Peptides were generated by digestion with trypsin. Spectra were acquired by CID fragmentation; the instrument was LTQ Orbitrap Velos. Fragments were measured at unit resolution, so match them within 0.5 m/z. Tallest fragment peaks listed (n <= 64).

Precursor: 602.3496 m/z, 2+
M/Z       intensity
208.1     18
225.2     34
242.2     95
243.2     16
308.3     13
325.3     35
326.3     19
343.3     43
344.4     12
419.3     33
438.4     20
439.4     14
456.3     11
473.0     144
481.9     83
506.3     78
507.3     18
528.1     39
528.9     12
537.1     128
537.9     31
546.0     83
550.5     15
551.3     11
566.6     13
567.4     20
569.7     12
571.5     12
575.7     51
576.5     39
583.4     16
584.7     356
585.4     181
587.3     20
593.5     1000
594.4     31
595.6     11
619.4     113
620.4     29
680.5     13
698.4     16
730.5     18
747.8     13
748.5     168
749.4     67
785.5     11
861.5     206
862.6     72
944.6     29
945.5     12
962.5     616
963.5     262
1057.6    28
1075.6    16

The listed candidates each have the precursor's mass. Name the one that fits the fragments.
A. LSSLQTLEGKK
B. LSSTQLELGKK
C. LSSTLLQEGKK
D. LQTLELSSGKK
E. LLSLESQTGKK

D, namely LQTLELSSGKK. Tally of matched b and y ions: 3 for A, 4 for B, 3 for C, 16 for D and 3 for E.

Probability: 99%
Identified fragments: y4 (419.3) | y5 (506.3) | y6 (619.4) | y7 (748.5) | y8 (861.5) | y9 (962.5) | y9++ (481.9) | y10++ (546.0) | b2 (242.2) | b3 (343.3) | b5 (585.4) | b10 (1057.6) | y9-H2O (944.6) | y9-H2O++ (473.0) | y10-H2O++ (537.1) | b2-NH3 (225.2) | b3-H2O (325.3) | b4-H2O (438.4) | b5-H2O (567.4) | p-H2O++ (593.5) | y5 isotope (507.3) | y6 isotope (620.4) | y7 isotope (749.4) | y8 isotope (862.6) | y9 isotope (963.5)